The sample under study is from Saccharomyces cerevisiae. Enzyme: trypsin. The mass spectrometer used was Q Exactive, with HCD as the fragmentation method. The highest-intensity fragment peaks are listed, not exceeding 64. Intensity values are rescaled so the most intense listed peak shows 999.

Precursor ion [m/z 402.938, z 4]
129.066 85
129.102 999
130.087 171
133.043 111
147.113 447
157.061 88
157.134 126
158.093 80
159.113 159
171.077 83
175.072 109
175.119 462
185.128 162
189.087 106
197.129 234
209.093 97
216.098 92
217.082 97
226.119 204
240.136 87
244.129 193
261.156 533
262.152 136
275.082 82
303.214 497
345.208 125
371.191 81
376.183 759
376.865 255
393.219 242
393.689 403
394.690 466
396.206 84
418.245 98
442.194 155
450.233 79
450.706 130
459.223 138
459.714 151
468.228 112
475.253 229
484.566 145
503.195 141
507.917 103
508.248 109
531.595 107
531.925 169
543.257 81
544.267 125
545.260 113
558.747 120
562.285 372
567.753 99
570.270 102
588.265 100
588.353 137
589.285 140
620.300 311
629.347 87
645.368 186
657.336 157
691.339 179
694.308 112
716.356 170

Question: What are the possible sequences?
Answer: KDTNEKN(deam)SESVDNK
Est. probability: 95%
Close rivals: none

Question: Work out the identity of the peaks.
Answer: y1-H2O 129.10, y3 376.18, y2 261.16, y1 147.11, y5 562.29, y4 475.25, b2-H2O 226.12, b2 244.13, y6 691.34, y1-NH3 130.09, b6 716.36, b4-NH3 442.19, b8(2+) 459.71, b4 459.22, b8-H2O(2+) 450.71, y5-H2O 544.27, b10-H2O(2+) 558.75, y5-NH3 545.26, b5 588.27, b10(2+) 567.75

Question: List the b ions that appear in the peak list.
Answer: b2, b4, b5, b6, b8 and b10.

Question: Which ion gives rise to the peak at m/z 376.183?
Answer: The ion y3 accounts for m/z 376.183: the last 3 residues (DNK), charge 1+.

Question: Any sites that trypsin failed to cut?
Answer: 2 altogether: after K1 and K6.